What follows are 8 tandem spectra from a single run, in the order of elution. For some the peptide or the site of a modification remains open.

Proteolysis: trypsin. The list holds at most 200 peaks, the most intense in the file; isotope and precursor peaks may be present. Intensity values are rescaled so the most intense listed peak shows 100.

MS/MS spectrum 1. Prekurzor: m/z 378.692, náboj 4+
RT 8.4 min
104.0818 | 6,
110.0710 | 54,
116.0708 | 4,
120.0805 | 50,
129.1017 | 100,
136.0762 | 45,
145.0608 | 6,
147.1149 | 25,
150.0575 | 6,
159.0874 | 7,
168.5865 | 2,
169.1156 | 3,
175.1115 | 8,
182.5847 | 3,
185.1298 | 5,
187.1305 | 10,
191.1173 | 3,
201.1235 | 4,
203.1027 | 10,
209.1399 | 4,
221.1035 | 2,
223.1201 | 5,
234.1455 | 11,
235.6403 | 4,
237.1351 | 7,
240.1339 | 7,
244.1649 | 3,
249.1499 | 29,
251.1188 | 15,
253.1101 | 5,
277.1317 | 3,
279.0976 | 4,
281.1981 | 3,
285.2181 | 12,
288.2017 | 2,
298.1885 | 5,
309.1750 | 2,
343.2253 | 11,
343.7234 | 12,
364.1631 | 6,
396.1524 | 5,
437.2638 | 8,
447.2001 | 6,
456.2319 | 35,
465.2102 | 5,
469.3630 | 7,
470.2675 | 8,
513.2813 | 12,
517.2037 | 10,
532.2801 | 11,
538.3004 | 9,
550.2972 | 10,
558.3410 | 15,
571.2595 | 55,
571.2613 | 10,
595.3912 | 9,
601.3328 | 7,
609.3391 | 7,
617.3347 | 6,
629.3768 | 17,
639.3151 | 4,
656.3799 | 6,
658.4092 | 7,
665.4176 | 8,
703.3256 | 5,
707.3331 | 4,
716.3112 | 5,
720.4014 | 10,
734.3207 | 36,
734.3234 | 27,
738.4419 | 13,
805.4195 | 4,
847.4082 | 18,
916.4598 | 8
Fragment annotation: 110.07 immonium H, 120.08 immonium F, 129.10 y1-18, 147.11 y1, 182.58 b3^2+, 234.15 y2, 235.64 y4^2+, 240.13 y6^3+, 309.18 y5^2+, 364.16 b3, 447.20 b4-18, 465.21 b4, 470.27 y4, 617.33 y5, 707.33 b6, 805.42 y7, 916.46 y8-18
Plausible peptides:
1. PEHTIESTFHVSK (90%)
Modifications: none; Theoretical neutral mass: 1510.7416 Da; Share of listed intensity explained: 33%; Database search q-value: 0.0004; Neutral mass: 1510.739 Da; Peptide ends: one end was not made by the enzyme; Residues the ladder does not order: P1-H3, I5-E6, H10-V11

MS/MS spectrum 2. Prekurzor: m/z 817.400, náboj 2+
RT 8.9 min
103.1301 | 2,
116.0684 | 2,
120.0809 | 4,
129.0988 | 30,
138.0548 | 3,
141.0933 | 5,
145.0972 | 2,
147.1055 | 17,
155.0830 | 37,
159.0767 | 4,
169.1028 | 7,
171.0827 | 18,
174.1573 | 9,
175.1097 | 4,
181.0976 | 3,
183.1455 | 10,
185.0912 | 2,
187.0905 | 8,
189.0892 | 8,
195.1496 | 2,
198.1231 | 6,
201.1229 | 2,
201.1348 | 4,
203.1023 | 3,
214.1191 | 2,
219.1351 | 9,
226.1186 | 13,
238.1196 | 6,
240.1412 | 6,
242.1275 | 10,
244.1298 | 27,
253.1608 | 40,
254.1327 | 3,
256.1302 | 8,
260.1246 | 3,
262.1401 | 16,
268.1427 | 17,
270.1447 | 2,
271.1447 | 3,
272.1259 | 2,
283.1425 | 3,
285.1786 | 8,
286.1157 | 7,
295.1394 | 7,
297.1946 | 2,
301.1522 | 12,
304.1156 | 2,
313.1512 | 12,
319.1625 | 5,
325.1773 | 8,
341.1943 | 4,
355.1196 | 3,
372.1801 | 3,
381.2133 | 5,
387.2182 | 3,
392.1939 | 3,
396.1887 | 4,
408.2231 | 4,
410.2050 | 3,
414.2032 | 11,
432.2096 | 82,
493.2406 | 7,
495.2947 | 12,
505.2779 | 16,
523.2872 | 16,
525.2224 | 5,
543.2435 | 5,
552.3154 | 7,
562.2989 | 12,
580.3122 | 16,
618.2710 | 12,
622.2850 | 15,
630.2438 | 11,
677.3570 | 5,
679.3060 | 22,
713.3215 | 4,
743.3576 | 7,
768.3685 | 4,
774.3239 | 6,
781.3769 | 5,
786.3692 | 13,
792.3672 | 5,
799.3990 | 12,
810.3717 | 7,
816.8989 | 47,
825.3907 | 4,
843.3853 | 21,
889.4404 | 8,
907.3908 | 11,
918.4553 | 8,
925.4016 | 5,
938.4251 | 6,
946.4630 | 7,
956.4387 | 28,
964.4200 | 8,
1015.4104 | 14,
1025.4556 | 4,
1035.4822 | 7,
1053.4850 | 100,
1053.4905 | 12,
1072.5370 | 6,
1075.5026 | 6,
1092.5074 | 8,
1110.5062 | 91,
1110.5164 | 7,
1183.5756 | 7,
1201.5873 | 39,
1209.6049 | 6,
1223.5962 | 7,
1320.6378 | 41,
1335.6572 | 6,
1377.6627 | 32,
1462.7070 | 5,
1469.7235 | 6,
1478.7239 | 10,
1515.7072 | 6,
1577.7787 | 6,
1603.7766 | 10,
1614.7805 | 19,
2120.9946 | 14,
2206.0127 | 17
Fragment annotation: no ion series assigned
Plausible peptides: unidentified
Neutral mass: 1632.785 Da

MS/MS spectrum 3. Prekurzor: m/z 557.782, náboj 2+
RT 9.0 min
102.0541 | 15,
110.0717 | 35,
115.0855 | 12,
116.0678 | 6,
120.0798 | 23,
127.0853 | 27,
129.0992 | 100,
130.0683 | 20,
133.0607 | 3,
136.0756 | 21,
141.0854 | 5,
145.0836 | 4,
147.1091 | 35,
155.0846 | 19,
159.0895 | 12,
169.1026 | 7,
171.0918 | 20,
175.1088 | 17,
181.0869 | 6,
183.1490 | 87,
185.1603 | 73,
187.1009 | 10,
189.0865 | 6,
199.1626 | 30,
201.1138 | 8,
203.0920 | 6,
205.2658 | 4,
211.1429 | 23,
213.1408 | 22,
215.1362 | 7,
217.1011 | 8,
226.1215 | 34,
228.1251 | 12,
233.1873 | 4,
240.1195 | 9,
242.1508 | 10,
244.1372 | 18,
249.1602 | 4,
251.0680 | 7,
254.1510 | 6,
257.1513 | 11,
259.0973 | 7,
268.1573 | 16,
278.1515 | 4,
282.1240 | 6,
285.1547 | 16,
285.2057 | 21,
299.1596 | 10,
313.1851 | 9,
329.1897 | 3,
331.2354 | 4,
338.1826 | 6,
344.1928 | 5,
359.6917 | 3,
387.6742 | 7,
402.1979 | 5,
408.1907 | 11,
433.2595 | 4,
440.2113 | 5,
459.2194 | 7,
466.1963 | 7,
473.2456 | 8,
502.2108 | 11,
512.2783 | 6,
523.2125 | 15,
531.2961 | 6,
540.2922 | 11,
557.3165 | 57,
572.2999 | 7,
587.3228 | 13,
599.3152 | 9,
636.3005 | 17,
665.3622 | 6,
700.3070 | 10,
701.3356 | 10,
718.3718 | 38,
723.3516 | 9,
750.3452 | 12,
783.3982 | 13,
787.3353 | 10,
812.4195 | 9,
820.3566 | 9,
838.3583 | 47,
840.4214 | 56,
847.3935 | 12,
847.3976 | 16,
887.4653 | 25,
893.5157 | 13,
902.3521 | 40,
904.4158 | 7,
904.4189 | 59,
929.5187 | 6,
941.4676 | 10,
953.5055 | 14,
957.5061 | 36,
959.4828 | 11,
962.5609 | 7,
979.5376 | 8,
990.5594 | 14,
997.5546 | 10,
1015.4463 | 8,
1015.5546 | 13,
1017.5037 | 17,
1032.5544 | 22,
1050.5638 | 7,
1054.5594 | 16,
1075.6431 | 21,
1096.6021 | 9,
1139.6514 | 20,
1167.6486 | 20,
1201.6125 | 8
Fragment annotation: 183.15 a2, 211.14 b2, 344.19 y3-64, 408.19 y3, 459.22 y4-64, 523.21 y4, 572.30 y5-64, 636.30 y5, 750.35 y6, 783.40 y7-64, 840.42 y8-64, 847.40 y7, 904.42 y8, 953.51 y9-64, 1017.50 y9
Plausible peptides:
1. PLGPNIDM(+15.99)NK (95%)
Modifications: oxidation on M8; Theoretical neutral mass: 1113.5488 Da; Share of listed intensity explained: 20%; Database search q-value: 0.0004; Neutral mass: 1113.549 Da; Peptide ends: one end was not made by the enzyme; Residues the ladder does not order: M8-K10

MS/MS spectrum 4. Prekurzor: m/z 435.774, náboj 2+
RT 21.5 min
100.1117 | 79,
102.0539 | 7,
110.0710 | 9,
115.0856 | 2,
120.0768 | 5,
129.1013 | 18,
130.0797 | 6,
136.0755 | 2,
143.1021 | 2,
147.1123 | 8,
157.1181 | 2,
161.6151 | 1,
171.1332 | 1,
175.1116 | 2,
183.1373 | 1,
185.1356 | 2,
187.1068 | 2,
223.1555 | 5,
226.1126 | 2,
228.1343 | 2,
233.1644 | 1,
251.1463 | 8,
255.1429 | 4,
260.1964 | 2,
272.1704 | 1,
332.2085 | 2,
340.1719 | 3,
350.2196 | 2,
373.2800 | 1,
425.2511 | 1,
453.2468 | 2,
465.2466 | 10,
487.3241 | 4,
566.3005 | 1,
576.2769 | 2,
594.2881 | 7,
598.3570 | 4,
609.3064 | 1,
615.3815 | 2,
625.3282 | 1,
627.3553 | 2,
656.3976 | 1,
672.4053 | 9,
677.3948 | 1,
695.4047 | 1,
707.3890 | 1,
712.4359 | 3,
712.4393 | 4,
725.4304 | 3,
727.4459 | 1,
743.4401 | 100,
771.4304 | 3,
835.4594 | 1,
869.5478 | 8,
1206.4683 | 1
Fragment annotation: 129.10 y1-18, 147.11 y1, 260.20 y2, 373.28 y3, 487.32 y4, 598.36 y5-17, 615.38 y5, 695.40 y6-17, 712.44 y6
Plausible peptides:
1. RPQNIIK with an M+2 precursor (90%)
Modifications: none; Theoretical neutral mass: 867.5290 Da; Share of listed intensity explained: 12%; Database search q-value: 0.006; Neutral mass: 869.533 Da (M+2 peak); Residues the ladder does not order: none

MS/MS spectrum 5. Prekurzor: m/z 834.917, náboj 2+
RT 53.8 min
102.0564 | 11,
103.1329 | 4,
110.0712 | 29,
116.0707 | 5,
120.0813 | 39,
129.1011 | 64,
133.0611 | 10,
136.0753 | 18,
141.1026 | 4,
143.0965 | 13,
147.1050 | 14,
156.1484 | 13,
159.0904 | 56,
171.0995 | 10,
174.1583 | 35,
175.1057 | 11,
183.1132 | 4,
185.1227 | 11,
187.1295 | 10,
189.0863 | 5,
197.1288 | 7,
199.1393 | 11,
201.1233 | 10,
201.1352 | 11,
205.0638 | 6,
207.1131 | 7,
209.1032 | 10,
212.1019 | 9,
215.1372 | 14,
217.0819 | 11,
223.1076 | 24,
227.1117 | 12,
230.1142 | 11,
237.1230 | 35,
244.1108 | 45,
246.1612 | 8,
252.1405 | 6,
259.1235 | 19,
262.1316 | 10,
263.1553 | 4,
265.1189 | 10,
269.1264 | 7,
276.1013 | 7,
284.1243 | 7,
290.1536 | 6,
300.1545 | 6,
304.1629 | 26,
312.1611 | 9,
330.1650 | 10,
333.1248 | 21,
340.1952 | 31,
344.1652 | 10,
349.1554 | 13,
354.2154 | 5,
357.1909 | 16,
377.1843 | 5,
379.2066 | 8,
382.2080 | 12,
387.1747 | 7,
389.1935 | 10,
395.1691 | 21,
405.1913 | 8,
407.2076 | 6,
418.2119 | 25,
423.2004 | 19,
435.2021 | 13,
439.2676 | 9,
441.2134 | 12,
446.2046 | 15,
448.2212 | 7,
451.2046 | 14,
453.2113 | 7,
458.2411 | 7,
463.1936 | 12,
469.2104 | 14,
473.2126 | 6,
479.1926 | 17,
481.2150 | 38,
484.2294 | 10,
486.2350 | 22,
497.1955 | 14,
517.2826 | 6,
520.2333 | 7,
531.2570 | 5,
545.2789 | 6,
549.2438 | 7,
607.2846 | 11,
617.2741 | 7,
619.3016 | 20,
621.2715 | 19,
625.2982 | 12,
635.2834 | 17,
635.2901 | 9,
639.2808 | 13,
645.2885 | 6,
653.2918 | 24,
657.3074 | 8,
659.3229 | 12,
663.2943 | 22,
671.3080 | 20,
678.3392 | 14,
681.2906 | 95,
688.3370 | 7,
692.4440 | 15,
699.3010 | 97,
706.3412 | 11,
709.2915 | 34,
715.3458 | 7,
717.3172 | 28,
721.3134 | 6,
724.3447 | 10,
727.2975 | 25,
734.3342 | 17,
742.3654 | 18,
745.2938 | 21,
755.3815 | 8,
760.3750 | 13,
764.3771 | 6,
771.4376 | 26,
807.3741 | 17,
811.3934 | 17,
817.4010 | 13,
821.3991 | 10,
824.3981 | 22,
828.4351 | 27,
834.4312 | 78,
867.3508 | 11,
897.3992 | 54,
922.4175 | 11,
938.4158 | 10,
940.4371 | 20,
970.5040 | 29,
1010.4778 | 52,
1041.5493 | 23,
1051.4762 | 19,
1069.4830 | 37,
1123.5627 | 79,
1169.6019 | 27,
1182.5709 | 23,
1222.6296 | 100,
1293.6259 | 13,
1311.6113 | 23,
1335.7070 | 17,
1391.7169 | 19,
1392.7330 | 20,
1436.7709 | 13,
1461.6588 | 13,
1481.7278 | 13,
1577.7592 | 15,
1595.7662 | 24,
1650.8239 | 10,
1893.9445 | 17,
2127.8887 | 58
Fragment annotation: 102.06 immonium E, 136.08 immonium Y, 212.10 b3-64, 269.13 b4-64, 276.10 b3, 304.16 y2, 333.12 b4, 382.21 b5-64, 418.21 a5, 446.20 b5, 517.28 a6, 520.23 y4, 545.28 b6, 619.30 y5, 717.32 y6-17, 734.33 y6, 771.44 b8, 897.40 y7, 1010.48 y8, 1123.56 y9, 1222.63 y10, 1335.71 y11, 1392.73 y12
Plausible peptides:
1. GAM(+15.99)GIVLIYDVTDER with an M+1 precursor (99%)
Modifications: oxidation on M3; Theoretical neutral mass: 1666.8236 Da; Share of listed intensity explained: 21%; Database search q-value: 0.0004; Neutral mass: 1667.819 Da (M+1 peak); Residues the ladder does not order: G1-M3, T12-D13, E14-R15

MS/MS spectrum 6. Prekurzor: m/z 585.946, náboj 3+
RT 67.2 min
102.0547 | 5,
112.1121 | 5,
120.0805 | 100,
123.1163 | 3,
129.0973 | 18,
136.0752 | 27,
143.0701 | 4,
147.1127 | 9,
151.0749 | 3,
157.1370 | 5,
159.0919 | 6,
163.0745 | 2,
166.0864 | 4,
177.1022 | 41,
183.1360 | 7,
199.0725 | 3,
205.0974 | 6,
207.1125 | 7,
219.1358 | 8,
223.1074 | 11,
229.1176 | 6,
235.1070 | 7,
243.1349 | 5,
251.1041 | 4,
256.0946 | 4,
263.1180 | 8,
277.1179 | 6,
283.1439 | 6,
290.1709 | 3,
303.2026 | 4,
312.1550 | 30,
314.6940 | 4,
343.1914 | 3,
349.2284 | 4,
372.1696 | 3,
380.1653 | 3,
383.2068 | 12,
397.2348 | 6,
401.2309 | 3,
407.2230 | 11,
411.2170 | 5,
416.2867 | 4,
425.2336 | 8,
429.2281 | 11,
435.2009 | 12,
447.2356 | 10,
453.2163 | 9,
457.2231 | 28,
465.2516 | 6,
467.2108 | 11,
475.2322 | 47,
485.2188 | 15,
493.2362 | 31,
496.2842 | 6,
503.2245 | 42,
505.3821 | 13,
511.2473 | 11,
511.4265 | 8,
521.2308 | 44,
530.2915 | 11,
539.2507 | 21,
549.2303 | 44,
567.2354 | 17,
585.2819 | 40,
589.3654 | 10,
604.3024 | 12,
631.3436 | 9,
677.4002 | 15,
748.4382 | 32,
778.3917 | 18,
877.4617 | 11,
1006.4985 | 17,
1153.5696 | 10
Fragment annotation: 102.05 immonium E, 120.08 immonium F, 136.08 immonium Y, 147.11 y1, 177.10 a2, 205.10 b2, 372.17 internal-FSH, 539.25 internal-YFEV, 778.39 y6, 877.46 y7, 1006.50 y8, 1153.57 y9
Plausible peptides:
1. GFFSYFEVFSHPYK with an M+1 precursor (85%)
Modifications: none; Theoretical neutral mass: 1753.8140 Da; Share of listed intensity explained: 27%; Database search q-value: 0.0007; Neutral mass: 1754.816 Da (M+1 peak); Residues the ladder does not order: G1-F2, F3-Y5, F9-Y13

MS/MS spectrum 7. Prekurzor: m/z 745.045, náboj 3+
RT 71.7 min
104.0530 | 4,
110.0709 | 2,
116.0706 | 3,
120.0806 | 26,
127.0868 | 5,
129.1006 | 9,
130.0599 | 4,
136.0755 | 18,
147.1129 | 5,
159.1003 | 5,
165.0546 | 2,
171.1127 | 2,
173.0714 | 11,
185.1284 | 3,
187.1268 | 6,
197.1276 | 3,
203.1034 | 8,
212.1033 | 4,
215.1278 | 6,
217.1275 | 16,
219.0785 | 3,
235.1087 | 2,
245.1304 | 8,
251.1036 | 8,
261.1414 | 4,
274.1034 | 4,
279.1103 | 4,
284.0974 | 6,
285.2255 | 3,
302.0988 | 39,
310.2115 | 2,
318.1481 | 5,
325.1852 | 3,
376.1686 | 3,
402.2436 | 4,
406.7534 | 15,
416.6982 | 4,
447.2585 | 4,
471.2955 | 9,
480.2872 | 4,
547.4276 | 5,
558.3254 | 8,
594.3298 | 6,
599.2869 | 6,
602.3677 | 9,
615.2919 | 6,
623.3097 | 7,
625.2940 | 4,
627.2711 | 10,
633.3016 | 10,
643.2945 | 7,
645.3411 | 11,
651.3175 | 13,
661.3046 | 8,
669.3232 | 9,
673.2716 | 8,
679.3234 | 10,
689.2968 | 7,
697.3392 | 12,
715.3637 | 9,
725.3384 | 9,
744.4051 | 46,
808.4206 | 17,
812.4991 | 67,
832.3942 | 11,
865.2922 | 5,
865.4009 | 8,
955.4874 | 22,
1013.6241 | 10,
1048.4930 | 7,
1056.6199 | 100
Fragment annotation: 104.05 immonium M, 120.08 immonium F, 129.10 y1-18, 136.08 immonium Y, 147.11 y1, 219.08 b2, 318.15 b3, 325.19 b4-64, 471.30 y4, 558.33 y5, 669.32 b7-64, 808.42 y7, 832.39 b8, 955.49 y8
Plausible peptides:
1. M(+15.99)AVAESQVFSVLFYSSPNLK (85%)
Modifications: oxidation on M1; Theoretical neutral mass: 2232.1137 Da; Share of listed intensity explained: 20%; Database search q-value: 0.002; Neutral mass: 2232.113 Da; Peptide ends: one end was not made by the enzyme; Residues the ladder does not order: M1-A2, A4-V8, F9-L12, Y14-S15, P17-L19

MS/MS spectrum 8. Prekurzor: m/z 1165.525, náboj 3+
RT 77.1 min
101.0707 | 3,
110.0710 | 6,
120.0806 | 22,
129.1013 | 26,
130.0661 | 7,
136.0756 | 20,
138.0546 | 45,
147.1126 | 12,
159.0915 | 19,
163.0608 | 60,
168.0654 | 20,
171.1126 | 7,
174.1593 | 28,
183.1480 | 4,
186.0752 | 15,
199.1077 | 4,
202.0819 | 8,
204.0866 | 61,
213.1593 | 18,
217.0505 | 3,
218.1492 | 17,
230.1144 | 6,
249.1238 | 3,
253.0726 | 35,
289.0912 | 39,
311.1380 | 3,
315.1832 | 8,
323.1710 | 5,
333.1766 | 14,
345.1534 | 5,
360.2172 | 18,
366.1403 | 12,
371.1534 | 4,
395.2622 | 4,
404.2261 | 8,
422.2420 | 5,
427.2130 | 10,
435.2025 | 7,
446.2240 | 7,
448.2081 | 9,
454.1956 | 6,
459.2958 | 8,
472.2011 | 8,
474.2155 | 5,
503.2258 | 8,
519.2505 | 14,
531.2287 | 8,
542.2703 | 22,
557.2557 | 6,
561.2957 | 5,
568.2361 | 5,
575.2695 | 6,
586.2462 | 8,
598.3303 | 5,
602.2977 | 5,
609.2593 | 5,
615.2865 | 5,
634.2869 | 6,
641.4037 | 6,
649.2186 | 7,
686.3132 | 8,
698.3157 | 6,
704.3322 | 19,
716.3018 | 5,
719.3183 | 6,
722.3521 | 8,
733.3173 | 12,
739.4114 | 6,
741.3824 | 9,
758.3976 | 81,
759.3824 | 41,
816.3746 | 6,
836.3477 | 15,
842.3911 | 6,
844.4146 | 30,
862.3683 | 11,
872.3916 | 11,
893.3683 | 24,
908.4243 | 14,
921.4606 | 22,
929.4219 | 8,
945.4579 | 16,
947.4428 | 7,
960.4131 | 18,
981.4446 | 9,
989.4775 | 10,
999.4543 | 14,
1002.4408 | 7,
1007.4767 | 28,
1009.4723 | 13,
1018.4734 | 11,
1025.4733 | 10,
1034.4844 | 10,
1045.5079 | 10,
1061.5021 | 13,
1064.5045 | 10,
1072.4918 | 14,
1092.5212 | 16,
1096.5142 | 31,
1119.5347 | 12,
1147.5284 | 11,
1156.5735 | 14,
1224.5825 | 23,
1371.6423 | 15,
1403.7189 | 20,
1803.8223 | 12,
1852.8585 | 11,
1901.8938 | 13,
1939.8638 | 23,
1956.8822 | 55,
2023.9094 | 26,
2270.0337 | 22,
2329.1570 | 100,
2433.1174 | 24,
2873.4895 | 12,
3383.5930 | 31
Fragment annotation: 120.08 immonium F, 129.10 y1-18, 136.08 immonium Y, 147.11 y1, 159.09 immonium W, 218.15 y2, 333.18 y3, 345.15 internal-TGW, 371.15 internal-PTDG, 435.20 internal-TFW, 446.22 a5, 448.21 y4, 472.20 internal-PTDGT, 474.22 b5, 557.26 b6-18, 561.30 y5, 575.27 b6, 586.25 internal-PTDGTN, 704.33 b7-18, 741.38 y7-18, 759.38 y7, 908.42 b8, 989.48 b9-18, 1007.48 b9, 1009.47 y9, 1064.50 b10, 1072.49 y19^2+, 1096.51 y10, 1939.86 y18-18, 2270.03 b21
Plausible peptides:
1. GSTDITFWVGETGWPTDGTNFESSYPTLDN(+0.98)AK (90%)
Modifications: deamidation on N30; Theoretical neutral mass: 3493.5474 Da; Share of listed intensity explained: 24%; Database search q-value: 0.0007; Neutral mass: 3493.553 Da; Residues the ladder does not order: G1-I5, F7-W8, E11-G13, W14-F21, S24-Y25, P26-T27